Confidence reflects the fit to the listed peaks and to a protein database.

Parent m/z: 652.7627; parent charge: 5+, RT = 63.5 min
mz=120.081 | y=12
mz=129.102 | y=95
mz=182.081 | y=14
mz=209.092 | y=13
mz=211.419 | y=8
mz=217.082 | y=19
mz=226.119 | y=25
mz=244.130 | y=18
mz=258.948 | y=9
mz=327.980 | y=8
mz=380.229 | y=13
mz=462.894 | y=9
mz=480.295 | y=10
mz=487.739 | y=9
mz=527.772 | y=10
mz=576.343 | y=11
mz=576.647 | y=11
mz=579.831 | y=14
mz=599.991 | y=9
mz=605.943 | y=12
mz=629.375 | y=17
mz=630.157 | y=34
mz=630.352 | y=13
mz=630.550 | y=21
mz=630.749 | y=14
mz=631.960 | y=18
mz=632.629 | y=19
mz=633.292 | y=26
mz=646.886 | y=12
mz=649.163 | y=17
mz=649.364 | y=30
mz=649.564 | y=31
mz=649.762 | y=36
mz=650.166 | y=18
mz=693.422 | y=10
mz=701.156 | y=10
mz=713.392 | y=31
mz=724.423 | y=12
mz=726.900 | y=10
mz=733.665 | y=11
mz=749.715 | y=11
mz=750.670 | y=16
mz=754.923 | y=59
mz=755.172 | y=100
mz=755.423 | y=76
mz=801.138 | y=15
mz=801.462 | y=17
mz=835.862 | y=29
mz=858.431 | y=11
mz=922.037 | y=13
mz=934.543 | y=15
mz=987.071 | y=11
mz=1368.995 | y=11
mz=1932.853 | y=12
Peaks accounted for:
380.229 y6^2+
579.831 y10^2+
629.375 y11^2+ +V
693.422 y12^2+ +K
801.462 y14^2+ +SE
922.037 y16^2+ +KL
724.423 y19^3+ +AKE
244.130 b2 +DK
226.119 b2-H2O
649.163 prec-H2O^5+
649.364 prec-NH3^5+
649.564 prec-NH3^5+ isotope
649.762 prec-NH3^5+ 2nd isotope
Possible sequences: {"DKSESEALTKAKEKLSEKVAEAKSQQKRI": "good, 90%"}
Modifications: none
Precursor mass error: -0.4 ppm
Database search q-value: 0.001
Organism: Trichoplusia ni
Measured neutral mass: 3258.777 Da

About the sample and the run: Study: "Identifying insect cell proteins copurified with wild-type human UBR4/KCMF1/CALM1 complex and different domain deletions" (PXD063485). Sampled organism(s): Trichoplusia ni. Digest: Asp-N. The instrument was Orbitrap Exploris 480, and the fragmentation method was HCD.